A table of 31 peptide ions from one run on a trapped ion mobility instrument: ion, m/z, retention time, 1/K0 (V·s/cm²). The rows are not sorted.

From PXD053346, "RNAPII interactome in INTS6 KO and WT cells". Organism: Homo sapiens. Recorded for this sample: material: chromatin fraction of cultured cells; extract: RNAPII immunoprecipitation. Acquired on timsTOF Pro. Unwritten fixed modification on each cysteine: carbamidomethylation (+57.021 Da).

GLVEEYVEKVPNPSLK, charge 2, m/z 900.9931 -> 1/K0 1.137, RT 28.5 min
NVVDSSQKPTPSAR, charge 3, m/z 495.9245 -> 1/K0 0.781, RT 8.2 min
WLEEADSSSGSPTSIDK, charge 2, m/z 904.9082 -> 1/K0 1.047, RT 20.7 min
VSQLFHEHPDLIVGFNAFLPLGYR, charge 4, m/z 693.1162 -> 1/K0 0.885, RT 42.1 min
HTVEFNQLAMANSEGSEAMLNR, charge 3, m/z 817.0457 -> 1/K0 0.912, RT 27.2 min
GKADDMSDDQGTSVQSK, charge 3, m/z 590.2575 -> 1/K0 0.770, RT 7.3 min
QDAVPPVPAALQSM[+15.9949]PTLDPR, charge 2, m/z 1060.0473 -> 1/K0 1.158, RT 30.3 min
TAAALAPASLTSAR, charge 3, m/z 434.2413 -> 1/K0 0.801, RT 21.1 min
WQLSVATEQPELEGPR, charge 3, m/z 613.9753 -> 1/K0 0.850, RT 30.3 min
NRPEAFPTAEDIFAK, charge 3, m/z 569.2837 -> 1/K0 0.763, RT 28.2 min
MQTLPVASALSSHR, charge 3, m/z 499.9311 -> 1/K0 0.828, RT 23.8 min
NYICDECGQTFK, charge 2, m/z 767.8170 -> 1/K0 0.969, RT 17.8 min
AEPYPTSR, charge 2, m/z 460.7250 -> 1/K0 0.786, RT 9.4 min
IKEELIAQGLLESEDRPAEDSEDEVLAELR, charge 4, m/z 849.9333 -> 1/K0 0.919, RT 36.1 min
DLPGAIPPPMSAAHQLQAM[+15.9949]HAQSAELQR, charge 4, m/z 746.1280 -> 1/K0 0.959, RT 26.7 min
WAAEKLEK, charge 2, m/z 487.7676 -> 1/K0 0.832, RT 12.0 min
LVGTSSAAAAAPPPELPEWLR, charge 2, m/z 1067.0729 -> 1/K0 1.190, RT 36.9 min
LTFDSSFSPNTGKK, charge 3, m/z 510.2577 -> 1/K0 0.776, RT 20.3 min
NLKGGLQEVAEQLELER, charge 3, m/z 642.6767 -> 1/K0 0.847, RT 33.2 min
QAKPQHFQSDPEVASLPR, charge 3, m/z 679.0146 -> 1/K0 0.885, RT 15.6 min
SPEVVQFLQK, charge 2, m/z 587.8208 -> 1/K0 0.852, RT 27.5 min
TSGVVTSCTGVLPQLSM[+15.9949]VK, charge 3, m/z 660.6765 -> 1/K0 0.926, RT 29.2 min
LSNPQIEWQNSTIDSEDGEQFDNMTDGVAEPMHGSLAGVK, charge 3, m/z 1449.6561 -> 1/K0 1.178, RT 33.4 min
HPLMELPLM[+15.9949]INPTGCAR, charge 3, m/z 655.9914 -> 1/K0 0.850, RT 32.2 min
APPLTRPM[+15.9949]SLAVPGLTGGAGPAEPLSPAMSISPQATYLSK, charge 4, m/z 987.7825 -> 1/K0 0.980, RT 37.6 min
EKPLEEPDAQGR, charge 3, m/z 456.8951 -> 1/K0 0.767, RT 9.3 min
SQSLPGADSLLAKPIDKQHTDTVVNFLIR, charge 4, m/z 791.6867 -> 1/K0 1.010, RT 33.6 min
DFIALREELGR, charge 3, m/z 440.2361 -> 1/K0 0.729, RT 28.8 min
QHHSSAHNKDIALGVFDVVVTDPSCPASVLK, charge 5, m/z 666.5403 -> 1/K0 0.907, RT 31.5 min
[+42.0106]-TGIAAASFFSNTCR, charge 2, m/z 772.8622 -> 1/K0 1.083, RT 38.4 min
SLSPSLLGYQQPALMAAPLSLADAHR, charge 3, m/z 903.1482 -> 1/K0 0.972, RT 40.2 min